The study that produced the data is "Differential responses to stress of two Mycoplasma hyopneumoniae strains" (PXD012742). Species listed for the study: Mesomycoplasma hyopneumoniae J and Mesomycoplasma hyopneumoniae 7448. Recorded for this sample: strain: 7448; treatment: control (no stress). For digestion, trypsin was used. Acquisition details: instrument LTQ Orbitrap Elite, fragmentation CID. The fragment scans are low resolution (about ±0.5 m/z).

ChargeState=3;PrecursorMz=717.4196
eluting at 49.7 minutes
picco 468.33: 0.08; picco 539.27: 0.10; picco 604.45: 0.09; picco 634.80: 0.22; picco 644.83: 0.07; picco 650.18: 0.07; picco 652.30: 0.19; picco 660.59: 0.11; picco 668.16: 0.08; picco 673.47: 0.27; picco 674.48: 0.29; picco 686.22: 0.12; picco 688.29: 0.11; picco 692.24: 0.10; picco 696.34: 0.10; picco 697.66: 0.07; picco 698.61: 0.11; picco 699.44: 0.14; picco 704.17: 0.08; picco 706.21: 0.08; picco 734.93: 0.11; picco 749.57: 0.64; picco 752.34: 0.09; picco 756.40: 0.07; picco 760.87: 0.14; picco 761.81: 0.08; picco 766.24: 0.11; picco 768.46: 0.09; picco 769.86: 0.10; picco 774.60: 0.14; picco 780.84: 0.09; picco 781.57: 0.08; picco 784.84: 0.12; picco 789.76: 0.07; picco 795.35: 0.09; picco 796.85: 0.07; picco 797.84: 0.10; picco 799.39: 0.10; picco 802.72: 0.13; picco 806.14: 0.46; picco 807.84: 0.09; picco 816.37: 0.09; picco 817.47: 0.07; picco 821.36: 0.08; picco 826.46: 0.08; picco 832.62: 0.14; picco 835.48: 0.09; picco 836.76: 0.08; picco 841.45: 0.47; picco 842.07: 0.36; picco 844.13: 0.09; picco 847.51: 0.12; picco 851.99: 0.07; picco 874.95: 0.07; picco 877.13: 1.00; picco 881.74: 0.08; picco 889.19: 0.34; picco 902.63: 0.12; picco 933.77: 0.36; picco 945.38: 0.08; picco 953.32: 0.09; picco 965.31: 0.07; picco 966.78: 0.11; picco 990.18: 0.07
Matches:
1) GLLIAAINDPDPVVFLEPKK via the M+1 peak [90%]
2) FAKSVAIIDKIYQDAIKNI [5%]
Different peptides fit this precursor.
PTMs: none | Monoisotopic mass: 2148.2194 Da | Intensity explained: 38% | Backbone bonds with an ion: 8 of 19 | Observed mass: 2149.237 Da (M+1 peak)
Explained peaks (top candidate): {"877.13": "y16(2+)", "749.57": "y13(2+)", "841.45": "y15(2+)", "806.14": "y14(2+)", "933.77": "y17(2+)", "634.80": "y11(2+)", "652.30": "b7", "539.27": "b6", "768.46": "b15(2+)", "468.33": "b5", "990.18": "y18(2+)"}